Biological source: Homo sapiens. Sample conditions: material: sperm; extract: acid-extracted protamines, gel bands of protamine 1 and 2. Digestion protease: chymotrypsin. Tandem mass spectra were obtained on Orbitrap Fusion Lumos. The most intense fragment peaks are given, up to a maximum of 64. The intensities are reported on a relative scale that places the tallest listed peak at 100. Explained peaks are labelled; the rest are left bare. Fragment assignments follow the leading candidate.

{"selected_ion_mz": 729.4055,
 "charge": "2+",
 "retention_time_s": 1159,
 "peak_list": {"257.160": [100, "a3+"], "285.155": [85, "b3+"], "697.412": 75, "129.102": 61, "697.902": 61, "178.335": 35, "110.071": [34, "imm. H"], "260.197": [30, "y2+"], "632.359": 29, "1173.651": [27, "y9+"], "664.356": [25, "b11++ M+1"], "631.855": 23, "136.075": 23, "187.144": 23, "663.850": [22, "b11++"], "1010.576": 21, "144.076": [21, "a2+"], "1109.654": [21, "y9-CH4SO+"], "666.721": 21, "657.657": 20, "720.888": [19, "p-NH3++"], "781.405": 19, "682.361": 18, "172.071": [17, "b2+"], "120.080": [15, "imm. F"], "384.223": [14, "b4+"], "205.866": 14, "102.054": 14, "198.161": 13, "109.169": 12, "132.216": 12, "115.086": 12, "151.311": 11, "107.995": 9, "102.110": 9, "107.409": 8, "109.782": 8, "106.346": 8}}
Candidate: GNLVNFHRM(ox)IKL (likely, 75%) / GNLVNFH(ox)RMIKL (unlikely, 5%)